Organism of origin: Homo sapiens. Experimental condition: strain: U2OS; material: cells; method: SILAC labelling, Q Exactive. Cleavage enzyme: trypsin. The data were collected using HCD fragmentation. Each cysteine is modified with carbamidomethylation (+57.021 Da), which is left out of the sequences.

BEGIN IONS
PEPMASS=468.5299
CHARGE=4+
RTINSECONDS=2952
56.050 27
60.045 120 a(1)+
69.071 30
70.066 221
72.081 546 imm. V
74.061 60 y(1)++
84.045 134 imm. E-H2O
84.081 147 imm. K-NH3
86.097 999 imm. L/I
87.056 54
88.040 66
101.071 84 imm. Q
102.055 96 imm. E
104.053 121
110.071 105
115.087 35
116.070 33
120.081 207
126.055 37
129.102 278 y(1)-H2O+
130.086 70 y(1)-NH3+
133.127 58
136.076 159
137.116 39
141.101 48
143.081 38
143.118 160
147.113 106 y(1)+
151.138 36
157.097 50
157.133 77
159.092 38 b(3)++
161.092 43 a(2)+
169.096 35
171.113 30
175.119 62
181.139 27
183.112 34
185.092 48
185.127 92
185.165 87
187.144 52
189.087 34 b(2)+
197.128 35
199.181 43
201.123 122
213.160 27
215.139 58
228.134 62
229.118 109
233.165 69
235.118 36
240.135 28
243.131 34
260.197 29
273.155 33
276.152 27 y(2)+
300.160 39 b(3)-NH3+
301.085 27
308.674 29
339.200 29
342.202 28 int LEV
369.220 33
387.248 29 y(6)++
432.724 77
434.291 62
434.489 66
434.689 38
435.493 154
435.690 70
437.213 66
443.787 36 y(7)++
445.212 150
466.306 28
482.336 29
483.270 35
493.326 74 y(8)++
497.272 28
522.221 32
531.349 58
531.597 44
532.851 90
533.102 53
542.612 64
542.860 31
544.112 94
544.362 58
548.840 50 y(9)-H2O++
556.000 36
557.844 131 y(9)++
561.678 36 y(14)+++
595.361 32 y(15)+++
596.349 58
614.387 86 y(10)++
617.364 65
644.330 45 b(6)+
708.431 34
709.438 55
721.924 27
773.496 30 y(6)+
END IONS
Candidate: STKQQALEVIKQLKEK
Chance of being right: 99%
Modified residues: none | Formula: C82H147N23O26 | Calculated monoisotopic mass: 1870.0888 Da | Precursor mass error: +0.9 ppm | Intensity explained: 43% | Bond coverage: 10 of 15 | Protein match: Ribosome maturation protein SBDS (SBDS, Q9Y3A5) | Organism: Homo sapiens | Order not fixed by the main ion series: Q4-A6, K11-K14